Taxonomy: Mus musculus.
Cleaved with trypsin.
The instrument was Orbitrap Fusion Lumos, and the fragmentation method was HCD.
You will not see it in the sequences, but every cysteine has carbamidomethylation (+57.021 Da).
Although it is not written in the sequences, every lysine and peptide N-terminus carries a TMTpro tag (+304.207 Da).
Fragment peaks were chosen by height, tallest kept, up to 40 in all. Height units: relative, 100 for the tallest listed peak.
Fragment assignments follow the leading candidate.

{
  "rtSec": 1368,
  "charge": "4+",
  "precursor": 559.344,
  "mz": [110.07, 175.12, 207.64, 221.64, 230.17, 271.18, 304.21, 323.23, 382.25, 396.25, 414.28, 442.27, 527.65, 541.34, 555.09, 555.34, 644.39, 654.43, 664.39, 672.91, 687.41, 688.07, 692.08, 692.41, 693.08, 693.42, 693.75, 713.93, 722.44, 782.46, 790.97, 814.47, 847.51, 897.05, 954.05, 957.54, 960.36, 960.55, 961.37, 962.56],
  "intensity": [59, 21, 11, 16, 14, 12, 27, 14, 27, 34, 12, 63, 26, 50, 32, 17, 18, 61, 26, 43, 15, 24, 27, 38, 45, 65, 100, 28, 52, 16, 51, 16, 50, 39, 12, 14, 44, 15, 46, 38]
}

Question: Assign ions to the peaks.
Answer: 110.07 [immonium H] | 175.12 [y1] | 221.64 [b1^2] | 271.18 [b2^2] | 304.21 [y2^2] | 396.25 [b4^2] | 414.28 [a1] | 442.27 [b1] | 527.65 [y10^3] | 541.34 [b2] | 555.09 [precursor-NH3^4] | 555.34 [precursor-NH3^4 M+1] | 654.43 [b3] | 664.39 [y8-NH3^2] | 672.91 [y8^2] | 687.41 [b12^3] | 692.41 [b9-H2O^2] | 713.93 [y9-NH3^2] | 722.44 [y9^2] | 782.46 [y10-NH3^2] | 790.97 [y10^2] | 814.47 [b11^2] | 847.51 [y11^2] | 897.05 [y12^2]

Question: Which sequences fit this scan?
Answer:
#1 HVLHVQLNRPEKR (very high, 99%)

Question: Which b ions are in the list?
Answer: b1, b2, b3, b4, b11 and b12.

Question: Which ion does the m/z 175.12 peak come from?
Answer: Ion: y1. m/z: 175.12. Corresponds to the last residue (R), charge 1+.

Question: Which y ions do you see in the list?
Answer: y1, y2, y8, y9, y10, y11 and y12.